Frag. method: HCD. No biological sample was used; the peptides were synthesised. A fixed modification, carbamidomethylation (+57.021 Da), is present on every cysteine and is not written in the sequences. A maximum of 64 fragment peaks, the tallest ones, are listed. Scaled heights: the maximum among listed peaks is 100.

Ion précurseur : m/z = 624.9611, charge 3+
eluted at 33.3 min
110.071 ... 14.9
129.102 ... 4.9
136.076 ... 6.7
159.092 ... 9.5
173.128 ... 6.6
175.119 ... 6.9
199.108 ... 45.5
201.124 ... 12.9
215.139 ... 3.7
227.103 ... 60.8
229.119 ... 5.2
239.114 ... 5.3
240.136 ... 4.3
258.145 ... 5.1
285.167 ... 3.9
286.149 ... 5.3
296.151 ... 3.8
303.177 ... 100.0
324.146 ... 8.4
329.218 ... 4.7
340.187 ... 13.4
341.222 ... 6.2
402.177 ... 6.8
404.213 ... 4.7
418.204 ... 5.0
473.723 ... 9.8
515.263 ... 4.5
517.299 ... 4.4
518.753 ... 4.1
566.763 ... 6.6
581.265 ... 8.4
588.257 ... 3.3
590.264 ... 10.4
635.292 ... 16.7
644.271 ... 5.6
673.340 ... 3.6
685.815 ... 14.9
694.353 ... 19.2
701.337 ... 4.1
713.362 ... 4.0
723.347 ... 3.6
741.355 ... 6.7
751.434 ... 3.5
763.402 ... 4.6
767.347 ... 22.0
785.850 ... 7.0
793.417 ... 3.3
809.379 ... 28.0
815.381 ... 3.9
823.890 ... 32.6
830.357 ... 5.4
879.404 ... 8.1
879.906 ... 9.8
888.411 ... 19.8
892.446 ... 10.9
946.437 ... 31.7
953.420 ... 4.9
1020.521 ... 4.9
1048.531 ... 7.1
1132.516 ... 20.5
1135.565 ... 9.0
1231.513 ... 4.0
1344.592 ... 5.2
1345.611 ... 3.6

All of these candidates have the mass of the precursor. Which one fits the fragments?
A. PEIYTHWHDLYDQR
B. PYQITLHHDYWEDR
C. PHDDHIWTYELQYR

A: PEIYTHWHDLYDQR. The counts of b and y ions that match are 20 for A, 2 for B and 2 for C.

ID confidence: 99%
Peaks accounted for: 303.177 is y2 | 227.103 is b2 | 199.108 is a2 | 823.890 is y12++ | 946.437 is y7 | 809.379 is y6 | 767.347 is y11++ | 1132.516 is y8 | 888.411 is y13++ | 694.353 is y5 | 635.292 is y9++ | 685.815 is y10++ | 110.071 is immonium H | 340.187 is b3 | 201.124 is internal DL-CO | 590.264 is b9++ | 879.906 is y13-H2O++ isotope | 473.723 is y7++ | 159.092 is immonium W | 581.265 is y4 | 324.146 is internal HW | 879.404 is y13-H2O++ | 785.850 is b12++ | 175.119 is y1 | 402.177 is internal YTH | 136.076 is immonium Y | 741.355 is b6 | 566.763 is y8++ | 286.149 is y2-NH3 | 239.114 is internal TH | 229.119 is internal DL | 418.204 is y3 | 515.263 is internal IYTH | 713.362 is a6 | 285.167 is y2-H2O | 815.381 is y12-NH3++ | 296.151 is internal HW-CO | 723.347 is b6-H2O | 588.257 is internal YTHW